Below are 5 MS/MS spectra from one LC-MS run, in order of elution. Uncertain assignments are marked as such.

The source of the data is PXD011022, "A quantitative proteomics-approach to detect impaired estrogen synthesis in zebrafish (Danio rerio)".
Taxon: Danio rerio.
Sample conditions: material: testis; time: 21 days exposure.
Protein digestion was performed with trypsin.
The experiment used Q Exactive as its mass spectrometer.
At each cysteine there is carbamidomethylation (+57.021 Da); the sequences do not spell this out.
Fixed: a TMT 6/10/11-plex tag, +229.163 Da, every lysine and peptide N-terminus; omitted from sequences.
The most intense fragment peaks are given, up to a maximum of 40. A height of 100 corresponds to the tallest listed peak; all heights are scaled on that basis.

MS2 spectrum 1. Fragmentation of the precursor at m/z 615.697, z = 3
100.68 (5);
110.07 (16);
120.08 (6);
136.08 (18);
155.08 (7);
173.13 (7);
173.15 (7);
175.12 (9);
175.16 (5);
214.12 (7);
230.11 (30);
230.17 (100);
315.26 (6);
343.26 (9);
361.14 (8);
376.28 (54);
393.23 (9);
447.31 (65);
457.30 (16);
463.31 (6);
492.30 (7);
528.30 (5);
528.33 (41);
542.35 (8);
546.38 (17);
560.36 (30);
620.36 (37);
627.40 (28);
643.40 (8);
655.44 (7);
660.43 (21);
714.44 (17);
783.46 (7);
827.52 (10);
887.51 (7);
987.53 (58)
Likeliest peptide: INAVSSADVVNVAK
Chance of being right: 0.99
Share of listed intensity explained: 66% | Cleavages seen: 10 of 13 | Measured neutral mass: 1844.069 Da
Peak assignments:
int(VN): 214.12
whole tag: 230.17
a(1)+: 315.26
b(1)+: 343.26
int(SSAD): 361.14
y(1)+: 376.28
y(2)+: 447.31
b(2)+: 457.30
b(3)+: 528.33
y(3)+: 546.38
b(4)+: 627.40
y(4)-NH3+: 643.40
y(4)+: 660.43
b(5)+: 714.44
b(6)-H2O+: 783.46
b(8)+: 987.53

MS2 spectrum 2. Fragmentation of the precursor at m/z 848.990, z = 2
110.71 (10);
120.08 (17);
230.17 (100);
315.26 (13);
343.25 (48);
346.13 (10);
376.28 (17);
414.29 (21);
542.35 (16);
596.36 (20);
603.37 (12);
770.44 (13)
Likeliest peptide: LAQNNFALGYK
Chance of being right: 0.99
Share of listed intensity explained: 89% | Cleavages seen: 6 of 10 | Measured neutral mass: 1695.965 Da
Peak assignments:
imm F: 120.08
whole tag: 230.17
a(1)+: 315.26
b(1)+: 343.25
y(1)+: 376.28
b(2)+: 414.29
b(3)+: 542.35
y(3)+: 596.36
b(5)+: 770.44

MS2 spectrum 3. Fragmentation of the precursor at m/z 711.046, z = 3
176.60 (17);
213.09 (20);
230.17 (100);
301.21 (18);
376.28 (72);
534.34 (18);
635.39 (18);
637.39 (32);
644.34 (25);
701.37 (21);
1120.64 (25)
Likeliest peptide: GDLEGPEIEVPEGGFK
Chance of being right: 0.90
Share of listed intensity explained: 68% | Cleavages seen: 4 of 15 | Measured neutral mass: 2130.116 Da
Peak assignments:
whole tag: 230.17
y(1)+: 376.28
y(4)+: 637.39
b(4)+: 644.34
b(5)+: 701.37

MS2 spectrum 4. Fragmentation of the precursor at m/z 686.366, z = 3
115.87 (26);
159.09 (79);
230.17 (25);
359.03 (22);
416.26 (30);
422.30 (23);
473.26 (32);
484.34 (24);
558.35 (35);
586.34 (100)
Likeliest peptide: GEGLLEGVDWLQDQIR
Chance of being right: 0.60
Measured neutral mass: 2056.076 Da
Peak assignments:
imm W: 159.09
whole tag: 230.17
y(3)+: 416.26
b(3)+: 473.26
a(4)+: 558.35
b(4)+: 586.34

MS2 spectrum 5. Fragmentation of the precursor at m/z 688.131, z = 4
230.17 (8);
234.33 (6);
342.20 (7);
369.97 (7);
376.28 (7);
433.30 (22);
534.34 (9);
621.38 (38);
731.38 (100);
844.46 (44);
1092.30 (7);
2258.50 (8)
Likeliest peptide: DLSADIILDMATLTGAQGISTGK
Chance of being right: 0.90
Share of listed intensity explained: 89% | Cleavages seen: 6 of 22 | Measured neutral mass: 2748.495 Da
Peak assignments:
whole tag: 230.17
int(DII): 342.20
y(1)+: 376.28
y(2)+: 433.30
y(3)+: 534.34
y(4)+: 621.38
b(5)+: 731.38
b(6)+: 844.46